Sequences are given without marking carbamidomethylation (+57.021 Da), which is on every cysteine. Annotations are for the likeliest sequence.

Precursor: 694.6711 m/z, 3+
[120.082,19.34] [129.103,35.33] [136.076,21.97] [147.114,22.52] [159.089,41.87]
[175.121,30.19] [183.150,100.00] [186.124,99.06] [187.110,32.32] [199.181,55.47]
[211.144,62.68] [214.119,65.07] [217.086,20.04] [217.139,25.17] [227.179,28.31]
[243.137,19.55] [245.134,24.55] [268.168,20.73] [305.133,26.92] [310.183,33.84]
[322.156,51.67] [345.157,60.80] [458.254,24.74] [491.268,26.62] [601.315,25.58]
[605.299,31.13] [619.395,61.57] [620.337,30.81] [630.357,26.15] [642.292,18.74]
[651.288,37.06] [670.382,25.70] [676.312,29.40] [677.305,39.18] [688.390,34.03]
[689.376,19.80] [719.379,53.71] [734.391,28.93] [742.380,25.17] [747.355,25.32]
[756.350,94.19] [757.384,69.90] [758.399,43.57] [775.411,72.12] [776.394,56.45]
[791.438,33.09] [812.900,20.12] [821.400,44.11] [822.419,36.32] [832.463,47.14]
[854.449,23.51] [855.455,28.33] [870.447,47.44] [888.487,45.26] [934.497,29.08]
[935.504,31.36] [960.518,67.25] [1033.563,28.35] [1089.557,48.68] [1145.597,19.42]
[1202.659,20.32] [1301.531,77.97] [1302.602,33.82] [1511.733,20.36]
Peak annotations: 147.11 (y_1) | 605.30 (y_5) | 756.35 (y_15^2) | 812.90 (y_16^2) | 214.12 (b_2) | 345.16 (b_3) | 458.25 (b_4) | 129.10 (y_1-18) | 747.36 (y_15-18^2) | 186.12 (a_2)
Plausible peptides:
- NVMLLPVGSADDGAHSQNEK (tentative)
- NVMLLPIGSGDDGAHSQNEK (speculative)

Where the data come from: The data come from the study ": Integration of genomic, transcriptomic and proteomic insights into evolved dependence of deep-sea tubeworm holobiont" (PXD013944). Experimental condition: organism: Paraescarpia echinospica with endosymbiont; material: trophosome; setting: deep-sea cold seep. Proteins were cut into peptides with trypsin. The mass spectrometer was LTQ Orbitrap.